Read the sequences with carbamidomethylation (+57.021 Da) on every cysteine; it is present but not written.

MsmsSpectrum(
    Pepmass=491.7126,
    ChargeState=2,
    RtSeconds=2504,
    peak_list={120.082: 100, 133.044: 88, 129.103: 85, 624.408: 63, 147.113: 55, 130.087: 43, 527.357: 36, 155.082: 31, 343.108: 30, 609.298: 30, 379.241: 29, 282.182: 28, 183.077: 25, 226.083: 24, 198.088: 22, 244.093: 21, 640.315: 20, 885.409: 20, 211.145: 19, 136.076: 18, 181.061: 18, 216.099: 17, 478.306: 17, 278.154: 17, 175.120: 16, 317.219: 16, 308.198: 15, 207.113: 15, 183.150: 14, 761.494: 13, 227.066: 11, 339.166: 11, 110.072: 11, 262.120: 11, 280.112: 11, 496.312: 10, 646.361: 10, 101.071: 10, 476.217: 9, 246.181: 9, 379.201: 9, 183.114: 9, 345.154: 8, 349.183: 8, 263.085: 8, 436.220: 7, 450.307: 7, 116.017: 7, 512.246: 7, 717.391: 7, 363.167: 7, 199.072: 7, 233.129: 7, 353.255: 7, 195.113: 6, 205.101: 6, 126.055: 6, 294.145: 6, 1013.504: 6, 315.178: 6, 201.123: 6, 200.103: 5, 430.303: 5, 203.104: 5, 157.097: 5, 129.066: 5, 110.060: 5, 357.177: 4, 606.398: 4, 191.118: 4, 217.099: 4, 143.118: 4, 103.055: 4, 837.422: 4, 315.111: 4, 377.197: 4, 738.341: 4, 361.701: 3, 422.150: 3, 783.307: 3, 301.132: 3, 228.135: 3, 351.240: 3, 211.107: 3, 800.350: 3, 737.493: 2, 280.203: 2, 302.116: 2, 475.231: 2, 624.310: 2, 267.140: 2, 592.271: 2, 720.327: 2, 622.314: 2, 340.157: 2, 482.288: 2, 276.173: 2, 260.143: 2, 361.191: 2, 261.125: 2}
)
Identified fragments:
  147.113 y1
  278.154 y2
  379.201 y3
  640.315 y5
  800.350 y6
  183.077 b2
  343.108 b3
  129.103 y1-H2O
  130.087 y1-NH3
  260.143 y2-H2O
  261.125 y2-NH3
  361.191 y3-H2O
  475.231 y4-H2O
  476.217 y4-NH3
  155.082 a2
  315.111 a3
  345.154 int. FNT-H2O
  363.167 int. FNT
  422.150 int. CFN
  101.071 Imm-Q
  120.082 Imm-F
  133.044 Imm-C(cam)
Sequence: [Gln->pyro-Glu]-QACFNTMK
Est. probability: 0.99
Lower-ranked matches: none close
Monoisotopic mass: 981.4048 Da
Mass error: +5.9 ppm
Bonds covered: 5 of 7
From protein: Small ribosomal subunit protein uS3 (rpsC, A0A0B7H212)
Residues: 138-145
Observed mass: 981.411 Da
Order not fixed by the main ion series: Q1-A2, F4-N5
Further peaks fit a co-eluting peptide: QDLPPLAVK [z=2] - b2 244.093, y2 246.181, y3 317.219, b3 357.177, y4 430.303, y5 527.357, y6 624.408, y7 737.493

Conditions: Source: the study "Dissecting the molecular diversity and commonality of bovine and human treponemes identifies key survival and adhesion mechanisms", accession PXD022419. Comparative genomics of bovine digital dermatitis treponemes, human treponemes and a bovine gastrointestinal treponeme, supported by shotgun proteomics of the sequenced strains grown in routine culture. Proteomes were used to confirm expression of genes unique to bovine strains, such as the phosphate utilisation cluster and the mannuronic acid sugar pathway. Sample conditions: material: cell pellet. The protease used was trypsin. The experiment used Q Exactive as its mass spectrometer.